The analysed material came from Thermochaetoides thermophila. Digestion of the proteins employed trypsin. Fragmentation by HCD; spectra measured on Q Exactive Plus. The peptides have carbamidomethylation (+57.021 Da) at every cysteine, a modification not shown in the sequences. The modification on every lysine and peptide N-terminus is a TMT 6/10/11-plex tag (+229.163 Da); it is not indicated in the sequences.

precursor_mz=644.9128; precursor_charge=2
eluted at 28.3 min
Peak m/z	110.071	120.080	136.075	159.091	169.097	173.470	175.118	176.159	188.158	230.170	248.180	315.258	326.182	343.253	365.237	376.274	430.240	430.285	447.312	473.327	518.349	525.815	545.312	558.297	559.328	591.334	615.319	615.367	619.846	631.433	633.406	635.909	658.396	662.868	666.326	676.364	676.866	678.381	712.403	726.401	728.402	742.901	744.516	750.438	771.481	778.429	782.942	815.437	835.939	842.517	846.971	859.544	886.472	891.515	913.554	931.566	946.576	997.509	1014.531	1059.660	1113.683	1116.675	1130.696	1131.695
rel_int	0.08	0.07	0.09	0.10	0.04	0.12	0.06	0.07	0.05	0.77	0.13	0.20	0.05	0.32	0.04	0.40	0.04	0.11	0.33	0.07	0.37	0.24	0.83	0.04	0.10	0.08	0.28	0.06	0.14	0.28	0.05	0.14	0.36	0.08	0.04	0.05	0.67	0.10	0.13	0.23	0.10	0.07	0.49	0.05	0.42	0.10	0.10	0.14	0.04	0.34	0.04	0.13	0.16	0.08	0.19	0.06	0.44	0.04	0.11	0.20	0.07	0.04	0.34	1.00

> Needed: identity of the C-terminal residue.
It is lysine (K).

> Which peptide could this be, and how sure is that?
{"LSDLLAAK": 0.99}

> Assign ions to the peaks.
{"tag ion": 230.170, "a1": 315.258, "b1": 343.253, "y1": 376.274, "b2": 430.285, "y2": 447.312, "y3": 518.349, "b3": 545.312, "y4": 631.433, "precursor-H2O^2": 635.909, "b4": 658.396, "y5": 744.516, "b5": 771.481, "b6": 842.517, "y6": 859.544, "b7": 913.554, "y7": 946.576}

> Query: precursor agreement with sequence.
By calculation the m/z is 644.9157, which means an error of -4.4 ppm.

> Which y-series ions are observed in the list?
y1, y2, y3, y4, y5, y6 and y7.

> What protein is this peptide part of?
4-nitrophenylphosphatase (CTHT_0025390, G0S5Y7, Chaetomium thermophilum), residues 269 to 276.

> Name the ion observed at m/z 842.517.
The ion observed at m/z 842.517 is b6. It represents the first 6 residues (LSDLLA), charge 1+.